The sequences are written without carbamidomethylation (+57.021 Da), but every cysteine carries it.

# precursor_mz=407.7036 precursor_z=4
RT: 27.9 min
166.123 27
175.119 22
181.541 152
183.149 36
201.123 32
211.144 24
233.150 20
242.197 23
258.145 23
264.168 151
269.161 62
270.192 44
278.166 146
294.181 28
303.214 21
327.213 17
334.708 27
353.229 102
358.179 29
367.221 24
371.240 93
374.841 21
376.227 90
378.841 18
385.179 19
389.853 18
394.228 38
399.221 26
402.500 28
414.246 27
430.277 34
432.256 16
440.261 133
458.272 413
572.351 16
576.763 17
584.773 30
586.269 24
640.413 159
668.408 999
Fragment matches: 270.192 b2, 371.240 b3, 458.272 b4, 278.166 b5++, 668.408 b6, 334.708 b6++, 576.763 b10++, 258.145 y2-H2O, 353.229 b3-H2O, 440.261 b4-H2O, 269.161 b5-H2O++, 399.221 b7-H2O++, 242.197 a2, 430.277 a4, 640.413 a6, 183.149 internal-PL-CO, 201.123 internal-SI, 211.144 internal-PL, 358.179 internal-PLM[Oxidation]
First choice: RITSPLM[Oxidation]EPSSIEK with an aluminium ion in place of three protons (+23.958 Da) (unlocalised)
Estimated confidence: 0.40
Other candidates: none close

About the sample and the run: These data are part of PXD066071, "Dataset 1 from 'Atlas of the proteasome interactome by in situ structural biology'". The sample was prepared from Homo sapiens. The sample: treatment: in situ SDA crosslinking with UV; fraction: SEC fraction 9. enzyme=trypsin. Spectrometer: Orbitrap Eclipse.